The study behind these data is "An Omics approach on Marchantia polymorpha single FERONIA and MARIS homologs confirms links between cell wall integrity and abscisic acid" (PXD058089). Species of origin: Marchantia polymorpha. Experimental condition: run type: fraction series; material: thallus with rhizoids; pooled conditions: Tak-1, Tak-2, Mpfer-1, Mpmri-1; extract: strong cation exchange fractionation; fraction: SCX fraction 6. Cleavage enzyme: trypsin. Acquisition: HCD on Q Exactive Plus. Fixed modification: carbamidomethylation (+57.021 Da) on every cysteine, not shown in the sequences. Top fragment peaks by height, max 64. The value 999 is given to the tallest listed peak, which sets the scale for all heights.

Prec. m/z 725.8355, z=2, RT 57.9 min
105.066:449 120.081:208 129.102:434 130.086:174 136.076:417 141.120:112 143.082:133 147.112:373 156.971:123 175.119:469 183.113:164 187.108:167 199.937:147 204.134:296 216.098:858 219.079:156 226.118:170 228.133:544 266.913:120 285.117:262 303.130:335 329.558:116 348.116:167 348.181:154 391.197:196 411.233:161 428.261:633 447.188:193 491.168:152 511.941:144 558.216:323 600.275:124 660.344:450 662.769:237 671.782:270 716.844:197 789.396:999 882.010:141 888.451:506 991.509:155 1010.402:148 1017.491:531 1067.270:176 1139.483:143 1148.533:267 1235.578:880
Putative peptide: SQSMEVETMPGVR - secure, 99%
Modified residues: none
Explained peaks:
y1	175.119
b2	216.098
SM internal	219.079
b3-H2O	285.117
b3	303.130
y4-NH3	411.233
y4	428.261
SMEV internal	447.188
y6	660.344
p-H2O++	716.844
y7	789.396
y8	888.451
y9	1017.491
y10	1148.533
y11	1235.578